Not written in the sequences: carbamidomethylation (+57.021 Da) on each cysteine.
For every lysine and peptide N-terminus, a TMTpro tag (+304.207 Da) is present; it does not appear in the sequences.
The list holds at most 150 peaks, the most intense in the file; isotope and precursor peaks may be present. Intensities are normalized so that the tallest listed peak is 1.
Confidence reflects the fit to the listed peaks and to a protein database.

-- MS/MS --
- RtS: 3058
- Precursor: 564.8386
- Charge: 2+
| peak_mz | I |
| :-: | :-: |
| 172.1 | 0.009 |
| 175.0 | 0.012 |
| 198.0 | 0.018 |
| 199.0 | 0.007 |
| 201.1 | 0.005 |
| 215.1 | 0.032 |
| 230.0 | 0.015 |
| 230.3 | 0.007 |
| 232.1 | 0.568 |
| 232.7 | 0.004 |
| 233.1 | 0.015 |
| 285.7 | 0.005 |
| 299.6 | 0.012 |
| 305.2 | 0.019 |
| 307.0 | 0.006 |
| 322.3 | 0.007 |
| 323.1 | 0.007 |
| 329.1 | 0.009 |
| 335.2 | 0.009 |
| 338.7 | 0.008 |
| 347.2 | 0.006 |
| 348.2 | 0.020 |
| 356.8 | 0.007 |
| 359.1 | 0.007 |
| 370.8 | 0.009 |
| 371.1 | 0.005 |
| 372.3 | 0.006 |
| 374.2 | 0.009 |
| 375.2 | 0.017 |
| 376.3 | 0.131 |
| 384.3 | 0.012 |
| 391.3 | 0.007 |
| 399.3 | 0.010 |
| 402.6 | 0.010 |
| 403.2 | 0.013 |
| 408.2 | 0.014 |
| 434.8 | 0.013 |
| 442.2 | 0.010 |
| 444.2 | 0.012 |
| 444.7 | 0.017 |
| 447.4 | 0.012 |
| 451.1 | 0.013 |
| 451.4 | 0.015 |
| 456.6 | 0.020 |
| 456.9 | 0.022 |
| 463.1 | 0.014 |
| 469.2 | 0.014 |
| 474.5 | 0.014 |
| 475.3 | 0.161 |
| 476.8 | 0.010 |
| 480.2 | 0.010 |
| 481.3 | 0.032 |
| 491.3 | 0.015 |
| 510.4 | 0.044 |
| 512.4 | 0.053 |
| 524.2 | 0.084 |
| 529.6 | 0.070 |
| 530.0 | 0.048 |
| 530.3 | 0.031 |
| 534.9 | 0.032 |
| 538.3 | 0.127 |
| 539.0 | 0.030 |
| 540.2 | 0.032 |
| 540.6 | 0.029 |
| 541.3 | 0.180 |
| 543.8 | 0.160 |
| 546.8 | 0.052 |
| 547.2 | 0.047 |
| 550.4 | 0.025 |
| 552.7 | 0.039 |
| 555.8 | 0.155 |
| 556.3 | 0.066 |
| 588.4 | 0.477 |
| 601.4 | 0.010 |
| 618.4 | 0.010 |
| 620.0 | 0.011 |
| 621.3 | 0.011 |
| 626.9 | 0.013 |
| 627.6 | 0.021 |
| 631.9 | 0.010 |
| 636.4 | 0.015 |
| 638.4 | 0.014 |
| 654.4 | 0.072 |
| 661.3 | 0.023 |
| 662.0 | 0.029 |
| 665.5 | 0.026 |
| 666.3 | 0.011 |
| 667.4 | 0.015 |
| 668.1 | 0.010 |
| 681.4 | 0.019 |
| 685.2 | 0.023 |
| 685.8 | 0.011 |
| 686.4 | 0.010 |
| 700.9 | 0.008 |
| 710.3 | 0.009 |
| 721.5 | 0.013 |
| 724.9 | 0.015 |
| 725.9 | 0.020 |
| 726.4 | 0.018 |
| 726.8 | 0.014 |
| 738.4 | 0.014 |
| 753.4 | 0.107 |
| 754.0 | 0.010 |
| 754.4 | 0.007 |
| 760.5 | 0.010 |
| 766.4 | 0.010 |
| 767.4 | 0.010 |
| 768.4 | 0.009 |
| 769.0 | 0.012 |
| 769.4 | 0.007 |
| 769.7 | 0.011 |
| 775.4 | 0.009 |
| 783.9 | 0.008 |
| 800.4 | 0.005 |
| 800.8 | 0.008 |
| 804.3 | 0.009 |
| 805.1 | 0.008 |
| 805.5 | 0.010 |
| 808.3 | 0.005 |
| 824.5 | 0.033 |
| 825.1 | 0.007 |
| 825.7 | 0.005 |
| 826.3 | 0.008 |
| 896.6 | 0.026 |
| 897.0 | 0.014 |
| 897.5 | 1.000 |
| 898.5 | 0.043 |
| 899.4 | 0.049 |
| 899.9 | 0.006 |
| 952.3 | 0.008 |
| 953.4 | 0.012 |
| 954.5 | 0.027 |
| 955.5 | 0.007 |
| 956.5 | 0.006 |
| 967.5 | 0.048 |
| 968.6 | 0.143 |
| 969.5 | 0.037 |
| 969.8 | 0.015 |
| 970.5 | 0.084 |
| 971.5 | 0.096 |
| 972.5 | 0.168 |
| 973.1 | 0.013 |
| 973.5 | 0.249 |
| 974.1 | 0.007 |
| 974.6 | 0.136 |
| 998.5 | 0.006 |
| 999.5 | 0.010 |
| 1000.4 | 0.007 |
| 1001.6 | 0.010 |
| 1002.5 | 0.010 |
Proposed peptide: AVLPPDGR
Reliability: confident
Modifications: only the fixed ones
Theoretical neutral mass: 1127.6623 Da
Error: +0.3 ppm
Share of listed intensity explained: 49%
Cleavages seen: 5 of 7
Order not shown by the fragments: P4-D6
Peak annotations: 215.1 is y2-NH3; 232.1 is y2; 376.3 is b1; 475.3 is b2; 524.2 is y5-NH3; 541.3 is y5; 555.8 is precursor-H2O++; 588.4 is b3; 654.4 is y6; 753.4 is y7; 897.5 is b6; 898.5 is b6 isotope; 954.5 is b7; 955.5 is b7 isotope

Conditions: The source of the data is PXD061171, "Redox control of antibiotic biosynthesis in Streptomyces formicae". Species of origin: Streptomyces formicae. Experimental condition: material: whole-cell biomass; medium: SFM agar; time: 5 days growth. Proteins were cut into peptides with trypsin. Recorded with CID fragmentation (instrument: Orbitrap Eclipse). Expect fragment mass errors of up to 0.5 m/z.